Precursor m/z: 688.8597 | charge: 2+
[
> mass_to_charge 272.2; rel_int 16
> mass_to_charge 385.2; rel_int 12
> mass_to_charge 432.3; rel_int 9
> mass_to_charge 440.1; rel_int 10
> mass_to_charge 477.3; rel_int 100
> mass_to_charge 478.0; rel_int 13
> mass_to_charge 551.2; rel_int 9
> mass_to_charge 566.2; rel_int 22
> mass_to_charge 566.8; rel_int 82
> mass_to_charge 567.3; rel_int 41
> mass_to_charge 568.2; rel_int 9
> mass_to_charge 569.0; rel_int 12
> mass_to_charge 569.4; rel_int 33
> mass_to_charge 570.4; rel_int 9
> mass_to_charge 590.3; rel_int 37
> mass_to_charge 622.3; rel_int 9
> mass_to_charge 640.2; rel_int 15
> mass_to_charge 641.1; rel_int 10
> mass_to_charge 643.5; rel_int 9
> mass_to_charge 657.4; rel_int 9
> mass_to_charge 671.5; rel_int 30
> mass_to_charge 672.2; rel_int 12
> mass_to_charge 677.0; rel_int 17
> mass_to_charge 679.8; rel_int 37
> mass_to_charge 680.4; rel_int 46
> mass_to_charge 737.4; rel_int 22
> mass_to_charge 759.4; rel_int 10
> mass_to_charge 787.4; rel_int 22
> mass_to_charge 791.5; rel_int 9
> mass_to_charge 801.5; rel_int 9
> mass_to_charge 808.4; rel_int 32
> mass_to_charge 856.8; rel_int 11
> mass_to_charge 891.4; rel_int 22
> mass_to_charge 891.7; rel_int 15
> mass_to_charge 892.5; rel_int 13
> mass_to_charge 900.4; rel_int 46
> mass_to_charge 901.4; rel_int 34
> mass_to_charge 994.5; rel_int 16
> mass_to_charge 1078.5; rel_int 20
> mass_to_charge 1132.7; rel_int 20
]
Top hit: EAATLTSLLC(+57.02)AAR
Match probability: 90%
Also possible: none
Modifications: carbamidomethylation on C10 | Monoisotopic mass: 1375.7129 Da | Error: -5.9 ppm | Cleavages seen: 3 of 12 | Protein's organism: Prymnesium parvum | Precursor neutral mass: 1375.705 Da
What each peak is: 477.3 is y4, 590.3 is y5, 272.2 is b3, 787.4 is b8, 569.4 is b6-H2O, 679.8 is prec-H2O^2, 570.4 is b6-H2O+i

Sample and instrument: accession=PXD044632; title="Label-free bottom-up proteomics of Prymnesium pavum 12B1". Species: Prymnesium parvum. Sample details: strain: 12B1; material: lyophilized cell pellet; extract: tryptic peptides (urea/SDS lysate). The protease used was trypsin. Mass spectrometer: Orbitrap Fusion. Fragmentation method: CID. Fragment tolerance: 0.5 m/z.